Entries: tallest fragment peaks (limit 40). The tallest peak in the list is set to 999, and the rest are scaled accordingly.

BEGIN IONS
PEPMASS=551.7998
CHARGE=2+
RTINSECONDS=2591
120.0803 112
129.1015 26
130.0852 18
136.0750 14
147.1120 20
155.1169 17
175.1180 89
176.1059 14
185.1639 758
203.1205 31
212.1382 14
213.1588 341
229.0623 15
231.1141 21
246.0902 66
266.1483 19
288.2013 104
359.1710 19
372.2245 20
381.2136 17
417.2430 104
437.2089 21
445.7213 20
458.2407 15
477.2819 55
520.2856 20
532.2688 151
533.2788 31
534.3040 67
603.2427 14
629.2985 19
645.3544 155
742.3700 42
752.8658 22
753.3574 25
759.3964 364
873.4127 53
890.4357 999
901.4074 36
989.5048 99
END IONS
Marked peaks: 175.1180 y1+, 288.2013 y2+, 417.2430 y3+, 532.2688 y4+, 645.3544 y5+, 759.3964 y6+, 890.4357 y7+, 445.7213 y7++, 989.5048 y8+, 213.1588 b2+, 458.2407 b4+, 742.3700 y6-NH3+, 873.4127 y7-NH3+, 437.2089 y7-NH3++, 185.1639 a2+, 203.1205 int(VM-CO), 231.1141 int(VM), 246.0902 int(MN), 359.1710 int(MNL)
Best candidate: LVMNLDEIR 99%
Elemental formula: C47H83N13O15S | Precursor error: -0.2 ppm | Matched intensity: 85% | Source protein: DNA replication licensing factor MCM3 (mcm-3, Q9XVR7) | Location: 53-61 | Species: Caenorhabditis elegans | Stretches of unproven order: none

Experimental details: The sample comes from Caenorhabditis elegans. Conditions of this sample: material: embryos; treatment: heat stress (26 °C); extract: GFP-Trap immunoprecipitation. The peptides come from proteins digested with trypsin. Data were collected with HCD fragmentation on Orbitrap Exploris 480.